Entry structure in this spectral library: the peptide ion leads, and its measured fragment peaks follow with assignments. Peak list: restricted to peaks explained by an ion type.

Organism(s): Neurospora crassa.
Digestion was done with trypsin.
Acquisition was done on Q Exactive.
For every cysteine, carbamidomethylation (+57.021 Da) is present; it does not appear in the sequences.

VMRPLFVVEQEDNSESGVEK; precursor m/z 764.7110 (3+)
101.072 20 imm Q
102.056 26 imm E
120.081 38 imm F
129.103 44 y1-18
147.113 17 y1
201.124 18 int(VE-28)
211.109 15 int(VE-18)
229.118 14 int(VE)
240.099 29 int(EQ-18)
258.108 14 int(EQ)
258.145 21 y2-18
276.154 16 y2
387.220 18 b3
422.251 15 b7^2+
432.249 17 y4
519.280 32 y5
597.357 17 b5
735.351 17 y7
744.424 73 b6
815.498 47 a7
843.494 100 b7
849.390 16 y8
914.572 29 a8
942.561 44 b8
964.422 26 y9
1071.606 29 b9
Posterior probability: 0.99